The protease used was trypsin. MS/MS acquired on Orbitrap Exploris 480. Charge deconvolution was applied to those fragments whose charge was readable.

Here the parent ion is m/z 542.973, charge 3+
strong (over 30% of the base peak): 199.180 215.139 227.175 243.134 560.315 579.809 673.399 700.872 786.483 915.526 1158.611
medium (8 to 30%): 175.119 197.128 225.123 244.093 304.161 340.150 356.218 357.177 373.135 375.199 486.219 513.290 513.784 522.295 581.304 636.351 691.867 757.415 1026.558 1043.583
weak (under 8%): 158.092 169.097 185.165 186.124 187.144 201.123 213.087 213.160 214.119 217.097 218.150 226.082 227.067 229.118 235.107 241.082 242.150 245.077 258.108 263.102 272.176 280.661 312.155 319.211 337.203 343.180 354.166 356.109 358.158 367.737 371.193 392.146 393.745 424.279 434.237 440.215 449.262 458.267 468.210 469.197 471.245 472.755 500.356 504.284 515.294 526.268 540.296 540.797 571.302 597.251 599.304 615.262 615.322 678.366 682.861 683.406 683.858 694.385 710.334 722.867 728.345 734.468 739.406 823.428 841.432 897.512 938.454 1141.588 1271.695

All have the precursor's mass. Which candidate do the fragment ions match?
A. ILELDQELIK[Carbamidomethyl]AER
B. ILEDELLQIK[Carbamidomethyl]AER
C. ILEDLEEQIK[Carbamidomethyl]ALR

A, that is, ILELDQELIK[Carbamidomethyl]AER. b and y ions matched to peaks: 22 for A, 14 for B and 10 for C.

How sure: 0.90
Peak annotations: 158.09: y1-NH3, 175.12: y1, 199.18: a2, 201.12: internal-LD-CO, 215.14: internal-LE-CO, 225.12: internal-LE-H2O, 227.18: b2, 229.12: internal-LD, 243.13: internal-LE, 244.09: internal-DQ, 258.11: internal-QE, 280.66: y4²⁺, 304.16: y2, 337.20: y5²⁺, 356.22: b3, 357.18: internal-LDQ, 371.19: internal-QEL, 373.14: internal-DQE, 375.20: y3, 393.75: y6²⁺, 449.26: y7-H2O²⁺, 458.27: y7²⁺, 471.25: internal-LELD, 486.22: internal-ELDQ, 513.29: y8-H2O²⁺, 513.78: y8-NH3²⁺, 522.30: y8²⁺, 560.32: y4, 571.30: y9-NH3²⁺, 579.81: y9²⁺, 636.35: y10²⁺, 673.40: y5, 691.87: y11-H2O²⁺, 700.87: y11²⁺, 757.42: y12²⁺, 786.48: y6, 841.43: b7, 897.51: y7-H2O, 915.53: y7, 1026.56: y8-NH3, 1043.58: y8, 1141.59: y9-NH3, 1158.61: y9, 1271.70: y10